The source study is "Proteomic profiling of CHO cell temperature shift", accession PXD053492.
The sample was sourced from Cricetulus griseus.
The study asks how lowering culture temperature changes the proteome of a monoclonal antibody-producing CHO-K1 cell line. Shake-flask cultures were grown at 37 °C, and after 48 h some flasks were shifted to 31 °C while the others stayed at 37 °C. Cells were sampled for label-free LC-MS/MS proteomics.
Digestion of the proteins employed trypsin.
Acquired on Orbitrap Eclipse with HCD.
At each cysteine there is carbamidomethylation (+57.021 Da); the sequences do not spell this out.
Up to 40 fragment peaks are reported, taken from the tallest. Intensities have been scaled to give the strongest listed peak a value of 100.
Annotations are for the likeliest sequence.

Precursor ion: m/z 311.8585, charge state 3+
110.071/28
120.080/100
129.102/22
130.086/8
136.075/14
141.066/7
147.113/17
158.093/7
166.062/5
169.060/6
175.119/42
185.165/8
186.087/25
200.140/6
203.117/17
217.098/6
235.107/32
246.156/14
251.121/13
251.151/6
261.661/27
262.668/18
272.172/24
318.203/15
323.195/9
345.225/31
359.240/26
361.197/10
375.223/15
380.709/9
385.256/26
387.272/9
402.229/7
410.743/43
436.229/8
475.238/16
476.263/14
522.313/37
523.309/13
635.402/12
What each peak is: 110.071 H immonium; 158.093 y1-17; 175.119 y1; 261.661 y4^2; 272.172 y2; 318.203 y5^2; 375.223 y6^2; 385.256 y3; 402.229 y7-17^2; 410.743 y7^2; 436.229 int(ANLH); 522.313 y4; 635.402 y5
Possible sequences: {"IANLHLPR": "99%"}
Monoisotopic mass: 932.5556 Da; Precursor mass error: -2.0 ppm; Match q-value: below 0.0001; Stretches of unproven order: none